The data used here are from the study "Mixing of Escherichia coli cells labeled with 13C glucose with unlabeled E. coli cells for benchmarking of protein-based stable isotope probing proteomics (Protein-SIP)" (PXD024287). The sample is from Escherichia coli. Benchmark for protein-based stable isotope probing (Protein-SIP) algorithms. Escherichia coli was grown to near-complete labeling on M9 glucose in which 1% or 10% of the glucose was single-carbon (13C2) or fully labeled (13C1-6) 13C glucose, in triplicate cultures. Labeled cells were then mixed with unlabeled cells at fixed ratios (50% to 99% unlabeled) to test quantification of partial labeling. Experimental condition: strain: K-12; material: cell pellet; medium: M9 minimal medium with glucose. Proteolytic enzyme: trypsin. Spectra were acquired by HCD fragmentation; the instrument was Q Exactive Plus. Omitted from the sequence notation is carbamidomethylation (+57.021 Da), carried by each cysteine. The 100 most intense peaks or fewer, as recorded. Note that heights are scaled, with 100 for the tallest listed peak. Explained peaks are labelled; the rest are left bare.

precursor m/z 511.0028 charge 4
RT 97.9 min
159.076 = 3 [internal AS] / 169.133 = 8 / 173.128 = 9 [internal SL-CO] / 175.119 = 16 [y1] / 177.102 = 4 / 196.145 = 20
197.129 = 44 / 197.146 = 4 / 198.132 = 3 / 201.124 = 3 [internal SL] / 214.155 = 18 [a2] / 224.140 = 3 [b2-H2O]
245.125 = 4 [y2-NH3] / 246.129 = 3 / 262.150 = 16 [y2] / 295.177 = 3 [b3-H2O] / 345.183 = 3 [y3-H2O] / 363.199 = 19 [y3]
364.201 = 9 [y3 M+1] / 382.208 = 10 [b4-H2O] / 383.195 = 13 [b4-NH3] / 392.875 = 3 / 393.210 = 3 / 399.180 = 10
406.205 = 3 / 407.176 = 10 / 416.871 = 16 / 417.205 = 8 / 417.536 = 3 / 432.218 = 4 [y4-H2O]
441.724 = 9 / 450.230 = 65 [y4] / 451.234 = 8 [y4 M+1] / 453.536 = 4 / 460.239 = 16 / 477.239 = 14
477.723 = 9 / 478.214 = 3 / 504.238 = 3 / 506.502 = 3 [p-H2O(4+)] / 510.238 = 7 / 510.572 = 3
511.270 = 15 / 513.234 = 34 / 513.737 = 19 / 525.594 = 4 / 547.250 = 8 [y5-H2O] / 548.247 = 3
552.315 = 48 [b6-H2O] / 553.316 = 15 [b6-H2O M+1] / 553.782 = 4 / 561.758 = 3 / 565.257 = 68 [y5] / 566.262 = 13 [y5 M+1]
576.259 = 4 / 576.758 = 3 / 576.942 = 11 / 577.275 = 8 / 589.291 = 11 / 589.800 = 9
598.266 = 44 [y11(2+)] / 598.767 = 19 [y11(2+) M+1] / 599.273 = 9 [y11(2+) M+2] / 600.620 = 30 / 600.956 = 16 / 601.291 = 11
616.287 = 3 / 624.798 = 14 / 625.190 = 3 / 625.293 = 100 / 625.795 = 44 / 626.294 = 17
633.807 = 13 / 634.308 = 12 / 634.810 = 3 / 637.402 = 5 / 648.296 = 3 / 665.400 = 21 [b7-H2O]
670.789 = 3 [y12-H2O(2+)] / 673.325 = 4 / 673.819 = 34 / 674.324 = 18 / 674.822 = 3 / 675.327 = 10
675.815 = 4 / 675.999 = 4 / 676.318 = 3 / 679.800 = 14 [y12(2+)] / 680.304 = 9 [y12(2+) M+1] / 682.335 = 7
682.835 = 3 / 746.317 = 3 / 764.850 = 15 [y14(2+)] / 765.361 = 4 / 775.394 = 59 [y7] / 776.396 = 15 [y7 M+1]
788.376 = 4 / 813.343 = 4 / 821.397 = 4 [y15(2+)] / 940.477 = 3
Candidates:
1. QIASLGIYPAVDPLDSTSR with a calcium ion in place of two protons (+37.947 Da); the site is not settled | 90%
Protein: ATP synthase subunit beta (atpD, P0ABB6); Protein positions: 325-343; Neutral mass: 2039.982 Da